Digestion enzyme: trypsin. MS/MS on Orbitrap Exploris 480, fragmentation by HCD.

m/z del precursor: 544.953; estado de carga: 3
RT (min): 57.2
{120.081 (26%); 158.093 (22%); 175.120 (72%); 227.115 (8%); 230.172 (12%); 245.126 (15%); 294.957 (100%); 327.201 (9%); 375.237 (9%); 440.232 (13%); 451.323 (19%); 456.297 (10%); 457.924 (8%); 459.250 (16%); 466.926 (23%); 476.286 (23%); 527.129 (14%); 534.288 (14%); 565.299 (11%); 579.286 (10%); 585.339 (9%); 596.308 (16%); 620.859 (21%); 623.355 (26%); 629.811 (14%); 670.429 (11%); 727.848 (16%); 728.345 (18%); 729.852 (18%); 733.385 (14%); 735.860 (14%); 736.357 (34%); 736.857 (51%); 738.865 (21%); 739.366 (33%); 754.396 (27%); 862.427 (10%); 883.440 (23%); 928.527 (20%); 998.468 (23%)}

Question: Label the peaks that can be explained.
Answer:
175.120 → y1
375.237 → y3
476.286 → y4
623.355 → y5
754.396 → y6
883.440 → y7
998.468 → y8
440.232 → b5(2+)
579.286 → b7(2+)
629.811 → b8(2+)
158.093 → y1-NH3
245.126 → y2-NH3
733.385 → b4-NH3
862.427 → b5-NH3
120.081 → F immonium

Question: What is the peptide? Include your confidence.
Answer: {"(tmtpro)-SSRDEMFTLSR": 0.99}

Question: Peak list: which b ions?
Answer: b5, b7 and b8.